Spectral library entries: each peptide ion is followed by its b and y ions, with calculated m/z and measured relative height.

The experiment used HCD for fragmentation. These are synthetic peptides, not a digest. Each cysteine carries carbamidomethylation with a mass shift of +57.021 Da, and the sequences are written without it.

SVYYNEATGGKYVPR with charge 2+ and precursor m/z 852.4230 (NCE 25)
175.119 4 y1+
187.108 13 b2+
272.172 54 y2+
350.171 38 b3+
371.240 17 y3+
474.767 2 y9++
513.234 7 b4+
534.303 15 y4+
539.288 3 y10++
596.309 16 y11++
627.277 4 b5+
662.398 4 y5+
677.841 46 y12++
719.420 8 y6+
756.320 8 b6+
759.373 100 y13++
776.441 26 y7+
808.907 4 y14++
827.357 3 b7+
877.489 33 y8+
928.405 2 b8+
948.526 31 y9+
1077.569 16 y10+
1170.543 1 b11+
1191.612 23 y11+
1333.606 5 b12+
1354.675 11 y12+
1432.674 12 b13+
1517.738 6 y13+

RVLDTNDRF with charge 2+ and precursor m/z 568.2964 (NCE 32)
166.086 11 y1+
256.177 5 b2+
322.187 68 y2+
369.261 14 b3+
437.214 2 y3+
484.288 100 b4+
485.757 33 b8++
585.336 10 b5+
652.305 91 y5+
699.378 12 b6+
767.332 12 y6+
814.405 71 b7+
880.416 23 y7+
979.484 22 y8+

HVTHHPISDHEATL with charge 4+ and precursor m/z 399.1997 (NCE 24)
132.102 25 y1+
233.150 2 y2+
237.135 7 b2+
306.654 28 b5++
338.182 1 b3+
355.180 3 b6++
387.856 22 b10+++
411.722 3 b7++
430.871 84 b11+++
454.550 100 b12+++
475.241 17 b4+
488.232 36 b13+++
512.752 12 b9++
581.281 16 b10++
612.300 13 b5+
645.802 6 b11++
681.321 5 b12++
1024.496 2 b9+

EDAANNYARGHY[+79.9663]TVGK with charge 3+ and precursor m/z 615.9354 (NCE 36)
147.113 39 y1+
204.134 100 y2+
245.077 50 b2+
303.203 33 y3+
316.114 16 b3+
404.250 20 y4+
421.184 3 y7++
499.234 10 y8++
534.753 26 y9++
616.285 39 y10++
647.280 22 y5+
673.306 41 y11++
730.328 61 y12++
765.846 52 y13++
784.339 8 y6+
801.365 28 y14++
841.360 18 y7+
858.878 9 y15++
997.461 4 y8+
1068.499 4 y9+

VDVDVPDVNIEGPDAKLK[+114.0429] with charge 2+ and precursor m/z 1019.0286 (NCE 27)
215.103 20 b2+
314.171 17 b3+
429.198 96 b4+
502.335 3 y3+
528.266 27 b5+
573.372 7 y4+
625.319 2 b6+
740.346 4 b7+
755.399 45 y13++
785.452 9 y6+
804.933 11 y14++
839.415 5 b8+
842.473 36 y7+
862.447 1 y15++
971.516 29 y8+
1066.542 3 b10+
1084.600 9 y9+
1198.643 23 y10+
1297.711 7 y11+
1412.738 4 y12+
1509.791 100 y13+
1608.859 2 y14+
1723.886 2 y15+

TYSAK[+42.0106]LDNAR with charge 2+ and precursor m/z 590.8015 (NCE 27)
175.119 2 y1+
246.156 2 y2+
265.118 27 b2+
352.150 7 b3+
360.199 8 y3+
379.711 11 y6++
415.230 3 y7++
423.187 1 b4+
458.746 16 y8++
475.226 20 y4+
540.278 6 y9++
588.310 37 y5+
593.293 3 b5+
758.416 26 y6+
829.453 25 y7+
916.485 100 y8+
1079.548 1 y9+

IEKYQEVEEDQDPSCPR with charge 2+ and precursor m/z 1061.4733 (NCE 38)
175.119 3 y1+
243.134 4 b2+
272.172 9 y2+
371.229 2 b3+
432.202 2 y3+
534.292 8 b4+
616.287 100 y5+
731.314 2 y6+
859.373 8 y7+
974.400 3 y8+
1103.442 5 y9+
1232.485 6 y10+
1331.553 5 y11+
1460.596 4 y12+
1588.654 2 y13+
1751.718 2 y14+

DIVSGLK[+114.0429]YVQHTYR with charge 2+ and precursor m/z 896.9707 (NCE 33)
175.119 32 y1+
229.118 85 b2+
328.187 21 b3+
338.182 19 y2+
415.219 11 b4+
439.230 30 y3+
472.240 10 b5+
576.289 46 y4+
585.324 11 b6+
604.812 24 y8++
689.865 26 y10++
704.347 63 y5+
733.381 40 y11++
782.915 30 y12++
803.416 44 y6+
839.457 41 y13++
966.479 100 y7+
1208.617 48 y8+
1321.701 12 y9+
1378.723 40 y10+
1465.755 47 y11+